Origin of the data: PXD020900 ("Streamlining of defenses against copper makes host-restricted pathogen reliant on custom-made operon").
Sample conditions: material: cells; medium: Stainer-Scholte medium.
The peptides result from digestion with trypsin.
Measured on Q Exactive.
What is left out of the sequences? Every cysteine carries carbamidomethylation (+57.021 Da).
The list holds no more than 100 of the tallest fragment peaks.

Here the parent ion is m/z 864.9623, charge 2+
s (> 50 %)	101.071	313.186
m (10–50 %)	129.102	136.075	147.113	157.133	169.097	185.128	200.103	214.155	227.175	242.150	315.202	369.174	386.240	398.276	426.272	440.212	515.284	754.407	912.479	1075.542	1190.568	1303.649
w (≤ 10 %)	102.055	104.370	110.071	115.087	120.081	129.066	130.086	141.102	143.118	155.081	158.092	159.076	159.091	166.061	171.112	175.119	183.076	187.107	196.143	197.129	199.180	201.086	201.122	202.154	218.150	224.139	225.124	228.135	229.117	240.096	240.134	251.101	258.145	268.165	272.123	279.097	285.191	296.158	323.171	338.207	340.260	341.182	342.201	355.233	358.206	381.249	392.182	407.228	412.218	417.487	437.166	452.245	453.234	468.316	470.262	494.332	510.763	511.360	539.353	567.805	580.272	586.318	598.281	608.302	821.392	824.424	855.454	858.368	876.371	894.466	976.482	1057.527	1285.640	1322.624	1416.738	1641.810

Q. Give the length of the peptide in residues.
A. 17 residues long.

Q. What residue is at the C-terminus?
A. K = lysine.

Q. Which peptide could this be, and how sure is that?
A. LAQLLDYGTPAAEAPAK
Confidence in the match: 99%

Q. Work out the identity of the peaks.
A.
147.113	y1+
218.150	y2+
315.202	y3+
386.240	y4+
515.284	y5+
586.318	y6+
754.407	y8+
855.454	y9+
912.479	y10+
1075.542	y11+
1190.568	y12+
1303.649	y13+
1416.738	y14+
185.128	b2+
313.186	b3+
426.272	b4+
539.353	b5+
129.102	y1-H2O+
130.086	y1-NH3+
201.122	y2-NH3+
894.466	y10-H2O+
1057.527	y11-H2O+
1285.640	y13-H2O+
296.158	b3-NH3+
157.133	a2+
285.191	a3+
398.276	a4+
511.360	a5+
141.102	internal-PA-CO
159.076	internal-GT
169.097	internal-PA
183.076	internal-AE-H2O
199.180	internal-LL-CO
200.103	internal-AQ
201.086	internal-AE
214.155	internal-QL-CO
227.175	internal-LL
229.117	internal-LD
240.134	internal-PAA
242.150	internal-QL
251.101	internal-DY-CO
272.123	internal-AAE
279.097	internal-DY
341.182	internal-TPAA
342.201	internal-LLD
355.233	internal-QLL
369.174	internal-PAAE
392.182	internal-LDY
437.166	internal-DYGT
440.212	internal-PAAEA
470.262	internal-QLLD
101.071	Imm-Q
102.055	Imm-E
136.075	Imm-Y

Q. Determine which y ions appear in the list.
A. y1, y2, y3, y4, y5, y6, y8, y9, y10, y11, y12, y13 and y14.